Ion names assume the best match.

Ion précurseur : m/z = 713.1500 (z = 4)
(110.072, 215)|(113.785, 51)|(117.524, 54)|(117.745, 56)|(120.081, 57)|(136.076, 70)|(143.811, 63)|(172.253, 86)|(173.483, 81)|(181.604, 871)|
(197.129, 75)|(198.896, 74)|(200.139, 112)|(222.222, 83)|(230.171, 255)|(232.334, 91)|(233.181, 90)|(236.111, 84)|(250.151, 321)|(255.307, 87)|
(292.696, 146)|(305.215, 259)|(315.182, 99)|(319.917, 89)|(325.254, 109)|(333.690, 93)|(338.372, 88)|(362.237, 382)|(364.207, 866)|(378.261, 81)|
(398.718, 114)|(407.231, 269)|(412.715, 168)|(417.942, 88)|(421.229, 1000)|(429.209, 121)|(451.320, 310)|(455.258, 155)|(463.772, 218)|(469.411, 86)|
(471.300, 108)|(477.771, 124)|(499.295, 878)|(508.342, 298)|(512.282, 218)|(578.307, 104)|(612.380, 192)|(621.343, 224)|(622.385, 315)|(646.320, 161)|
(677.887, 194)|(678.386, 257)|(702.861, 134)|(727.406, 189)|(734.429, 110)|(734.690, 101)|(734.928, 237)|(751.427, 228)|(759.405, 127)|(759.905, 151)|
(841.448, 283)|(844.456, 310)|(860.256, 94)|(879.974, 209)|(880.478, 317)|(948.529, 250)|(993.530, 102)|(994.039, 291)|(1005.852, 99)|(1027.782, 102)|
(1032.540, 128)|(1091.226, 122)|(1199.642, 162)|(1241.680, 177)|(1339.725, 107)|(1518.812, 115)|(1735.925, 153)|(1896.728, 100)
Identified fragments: -
Call: unknown
Precursor neutral mass: 2848.571 Da

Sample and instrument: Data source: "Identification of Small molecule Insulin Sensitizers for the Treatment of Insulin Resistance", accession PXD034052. Species: Mus musculus. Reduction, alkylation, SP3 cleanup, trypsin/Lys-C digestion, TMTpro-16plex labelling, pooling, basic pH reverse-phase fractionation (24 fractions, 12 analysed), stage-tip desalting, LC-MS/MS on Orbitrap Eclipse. Conditions of this sample: multiplex: pooled TMTpro-16plex channels of mixed experimental conditions. The sample was digested using trypsin. Instrument and fragmentation method: Orbitrap Eclipse, HCD.